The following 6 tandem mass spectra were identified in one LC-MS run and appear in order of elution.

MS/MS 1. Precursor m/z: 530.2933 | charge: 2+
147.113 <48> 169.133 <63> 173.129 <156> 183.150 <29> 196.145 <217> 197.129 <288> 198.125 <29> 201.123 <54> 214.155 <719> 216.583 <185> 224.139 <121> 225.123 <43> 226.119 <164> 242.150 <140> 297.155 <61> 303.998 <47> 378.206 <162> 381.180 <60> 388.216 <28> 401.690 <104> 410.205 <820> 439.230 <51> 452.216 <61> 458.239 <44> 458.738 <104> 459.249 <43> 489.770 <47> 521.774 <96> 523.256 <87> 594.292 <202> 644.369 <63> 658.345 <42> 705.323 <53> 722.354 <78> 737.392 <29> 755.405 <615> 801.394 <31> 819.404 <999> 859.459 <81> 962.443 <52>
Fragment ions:
| m/z | ion |
|---|---|
| 147.113 | y1 |
| 644.369 | y6 |
| 859.459 | y8 |
| 201.123 | b2 |
| 755.405 | y7-NH3 |
| 378.206 | y7-NH3^2 |
| 173.129 | a2 |
| 521.774 | precursor-NH3^2 |
Peptide call: SLSQAQVAQK
Match confidence: 90%
Bond coverage: 3 of 9
Species: Bos taurus
Likely also present: QIPQAAASM(ox)K (2+), giving b2 242.150, y3 381.180, y4 452.216, y5 523.256, y6 594.292, y7 722.354, y8 819.404

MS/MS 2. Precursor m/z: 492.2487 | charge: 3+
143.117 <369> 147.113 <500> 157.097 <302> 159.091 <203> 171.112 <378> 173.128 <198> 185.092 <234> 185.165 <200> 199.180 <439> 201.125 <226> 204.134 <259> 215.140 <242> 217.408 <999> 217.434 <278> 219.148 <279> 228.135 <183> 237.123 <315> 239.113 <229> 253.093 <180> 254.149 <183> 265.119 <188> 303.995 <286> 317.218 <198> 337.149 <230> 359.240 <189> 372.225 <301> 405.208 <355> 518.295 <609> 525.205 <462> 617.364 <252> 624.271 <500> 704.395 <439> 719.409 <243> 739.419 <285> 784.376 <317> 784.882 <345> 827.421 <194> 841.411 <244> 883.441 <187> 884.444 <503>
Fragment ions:
| m/z | ion |
|---|---|
| 147.113 | y1 |
| 204.134 | y2 |
| 405.208 | y4 |
| 518.295 | y5 |
| 617.364 | y6 |
| 704.395 | y7 |
| 253.093 | b2 |
| 525.205 | b5 |
| 624.271 | b6 |
Peptide call: DHSGQVFSVISNGK
Match confidence: 99%
Bond coverage: 9 of 13
Species: Bos taurus

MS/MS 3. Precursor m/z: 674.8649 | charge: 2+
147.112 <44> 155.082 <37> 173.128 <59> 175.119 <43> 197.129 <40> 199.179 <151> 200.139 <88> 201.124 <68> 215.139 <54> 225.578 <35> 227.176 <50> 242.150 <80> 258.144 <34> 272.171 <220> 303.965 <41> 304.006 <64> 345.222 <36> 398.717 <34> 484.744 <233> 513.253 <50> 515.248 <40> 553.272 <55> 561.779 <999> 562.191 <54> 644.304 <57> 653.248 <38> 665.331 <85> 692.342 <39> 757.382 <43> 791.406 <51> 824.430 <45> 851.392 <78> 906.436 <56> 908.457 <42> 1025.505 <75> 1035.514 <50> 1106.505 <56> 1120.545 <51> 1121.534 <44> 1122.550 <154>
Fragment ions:
| m/z | ion |
|---|---|
| 175.119 | y1 |
| 272.171 | y2 |
| 644.304 | y5 |
| 757.382 | y6 |
| 484.744 | y8^2 |
| 1025.505 | y9 |
| 513.253 | y9^2 |
| 1122.550 | y10 |
| 561.779 | y10^2 |
| 227.176 | b2 |
| 553.272 | y10-NH3^2 |
| 199.179 | a2 |
| 155.082 | int PG |
Peptide call: LIPGPNLENEPR
Match confidence: 99%
Bond coverage: 7 of 11
Species: Bos taurus

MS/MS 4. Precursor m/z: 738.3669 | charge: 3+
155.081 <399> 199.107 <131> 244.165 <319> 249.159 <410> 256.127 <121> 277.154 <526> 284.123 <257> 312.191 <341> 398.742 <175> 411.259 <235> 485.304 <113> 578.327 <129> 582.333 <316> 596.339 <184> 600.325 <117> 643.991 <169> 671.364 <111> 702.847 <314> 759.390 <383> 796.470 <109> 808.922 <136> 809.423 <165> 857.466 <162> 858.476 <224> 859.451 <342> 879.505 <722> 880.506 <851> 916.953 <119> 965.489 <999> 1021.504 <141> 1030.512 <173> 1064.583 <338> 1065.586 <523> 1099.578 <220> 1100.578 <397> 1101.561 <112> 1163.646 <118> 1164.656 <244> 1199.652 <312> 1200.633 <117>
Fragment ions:
| m/z | ion |
|---|---|
| 796.470 | y7 |
| 398.742 | y7^2 |
| 702.847 | y13^2 |
| 759.390 | y14^2 |
| 808.922 | y15^2 |
| 859.451 | y16^2 |
| 916.953 | y17^2 |
| 965.489 | y18^2 |
| 643.991 | y18^3 |
| 155.081 | b2 |
| 284.123 | b3 |
| 1021.504 | y19-NH3^2 |
| 256.127 | a3 |
| 809.423 | y15^2 iso1 |
Peptide call: GPEPDTVIGYSGEDLPSAPRR
Match confidence: 90%
Bond coverage: 8 of 20
Species: Bos taurus
Likely also present: TPIVGQPSIPGGPVR (2+), giving b2 199.107, b3 312.191, b4 411.259, y6 582.333, b6 596.339, y9 879.505, y11 1064.583, y12 1163.646

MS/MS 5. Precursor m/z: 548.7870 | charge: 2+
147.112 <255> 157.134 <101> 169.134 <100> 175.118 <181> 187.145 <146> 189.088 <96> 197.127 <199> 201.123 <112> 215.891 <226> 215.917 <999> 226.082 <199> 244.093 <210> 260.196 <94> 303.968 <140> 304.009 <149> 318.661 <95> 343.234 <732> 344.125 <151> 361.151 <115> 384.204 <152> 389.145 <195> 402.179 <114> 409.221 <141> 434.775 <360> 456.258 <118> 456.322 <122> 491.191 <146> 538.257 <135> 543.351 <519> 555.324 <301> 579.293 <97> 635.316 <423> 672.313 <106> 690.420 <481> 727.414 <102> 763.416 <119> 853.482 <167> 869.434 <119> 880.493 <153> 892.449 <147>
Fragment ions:
| m/z | ion |
|---|---|
| 147.112 | y1 |
| 343.234 | y3 |
| 456.322 | y4 |
| 543.351 | y5 |
| 690.420 | y6 |
| 853.482 | y7 |
| 244.093 | b2 |
| 226.082 | b2-H2O |
| 389.145 | b3-H2O |
Peptide call: ENYFSLPVK
Match confidence: 99%
Bond coverage: 6 of 8
Species: Bos taurus
Likely also present: RVVAEPVELAQEFR (3+), giving y1 175.118, b5 555.324, y4 579.293, y6 763.416, b8 880.493, y7 892.449

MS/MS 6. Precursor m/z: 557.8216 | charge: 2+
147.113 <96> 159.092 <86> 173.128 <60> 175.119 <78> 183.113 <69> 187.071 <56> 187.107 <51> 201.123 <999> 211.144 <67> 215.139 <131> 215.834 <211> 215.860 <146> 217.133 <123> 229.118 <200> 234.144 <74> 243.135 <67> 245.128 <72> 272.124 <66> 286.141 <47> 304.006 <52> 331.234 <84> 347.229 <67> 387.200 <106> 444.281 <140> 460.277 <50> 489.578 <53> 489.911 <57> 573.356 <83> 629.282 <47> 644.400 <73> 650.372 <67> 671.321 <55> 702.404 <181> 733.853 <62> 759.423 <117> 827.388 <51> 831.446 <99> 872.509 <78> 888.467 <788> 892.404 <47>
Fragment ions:
| m/z | ion |
|---|---|
| 147.113 | y1 |
| 234.144 | y2 |
| 347.229 | y3 |
| 444.281 | y4 |
| 644.400 | y6 |
| 759.423 | y7 |
| 872.509 | y8 |
| 243.135 | b2 |
| 215.139 | a2 |
Peptide call: ELLDSLPLSK
Match confidence: 99%
Bond coverage: 7 of 9
Species: Bos taurus

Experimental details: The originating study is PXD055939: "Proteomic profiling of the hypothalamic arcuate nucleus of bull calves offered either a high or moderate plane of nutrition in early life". The origin of the sample is Bos taurus. The study asks how a high versus moderate plane of nutrition from 2 to 12 weeks of age affects the proteome of the hypothalamic arcuate nucleus in dairy bull calves, in the context of earlier reproductive development. Arcuate nucleus tissue was collected at 12 weeks of age from calves in both diet groups and analysed by label-free proteomics, alongside miRNA and mRNA sequencing. Experimental condition: material: hypothalamic arcuate nucleus. Protease used: trypsin. These are HCD spectra acquired on Q Exactive HF.